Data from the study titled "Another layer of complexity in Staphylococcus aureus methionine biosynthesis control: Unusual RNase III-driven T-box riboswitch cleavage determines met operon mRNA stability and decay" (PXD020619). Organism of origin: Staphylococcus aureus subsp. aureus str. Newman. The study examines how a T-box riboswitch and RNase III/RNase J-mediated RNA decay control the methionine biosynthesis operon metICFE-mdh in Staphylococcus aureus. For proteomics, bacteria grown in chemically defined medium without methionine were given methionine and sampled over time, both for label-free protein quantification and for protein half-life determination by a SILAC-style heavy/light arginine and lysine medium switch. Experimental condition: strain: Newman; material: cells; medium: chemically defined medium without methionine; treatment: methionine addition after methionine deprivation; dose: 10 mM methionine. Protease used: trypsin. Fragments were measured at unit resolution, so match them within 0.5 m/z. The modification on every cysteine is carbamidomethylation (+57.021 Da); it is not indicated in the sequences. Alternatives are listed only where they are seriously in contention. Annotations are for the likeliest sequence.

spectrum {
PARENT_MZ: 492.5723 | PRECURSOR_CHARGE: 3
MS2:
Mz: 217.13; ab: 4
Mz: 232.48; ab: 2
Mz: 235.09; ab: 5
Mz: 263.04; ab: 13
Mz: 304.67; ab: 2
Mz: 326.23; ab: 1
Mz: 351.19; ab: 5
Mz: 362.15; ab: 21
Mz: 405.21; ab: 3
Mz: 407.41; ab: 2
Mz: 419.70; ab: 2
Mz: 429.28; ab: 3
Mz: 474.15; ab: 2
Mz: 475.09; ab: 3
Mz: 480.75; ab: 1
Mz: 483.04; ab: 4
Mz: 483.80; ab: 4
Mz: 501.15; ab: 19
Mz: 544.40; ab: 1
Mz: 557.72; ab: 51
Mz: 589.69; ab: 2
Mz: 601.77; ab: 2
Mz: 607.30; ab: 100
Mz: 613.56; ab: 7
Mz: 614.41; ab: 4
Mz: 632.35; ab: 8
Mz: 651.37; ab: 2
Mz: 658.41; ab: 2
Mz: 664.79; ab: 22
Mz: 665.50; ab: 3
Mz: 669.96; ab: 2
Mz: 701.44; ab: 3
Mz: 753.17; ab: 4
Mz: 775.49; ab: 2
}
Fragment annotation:
y6^2 419.70
y7^2 +Y 501.15
y8^2 +L 557.72
y9^2 +V 607.30
y10^2 +D 664.79
b2 +FD 263.04
b4 +VL 475.09
b6 +YD 753.17
a2 235.09
b3 or y5^2 362.15
Top candidate: FDVLYDDR[+10.0083]QER[+10.0083]
ID confidence: very strong, 99%
Competing matches: n/a
PTMs: a heavy SILAC label on R8 and a heavy SILAC label on R11
Elemental formula: C51[13C]12H94N10[15N]8O22
Monoisotopic mass: 1474.6955 Da
Error: -0.3 ppm
Matched intensity: 77%
Backbone bonds with an ion: 6 of 10
Protein match: Proline--tRNA ligase (proS, A6QGG3)
Location: 499-509
Residues the ladder does not order: D7-R11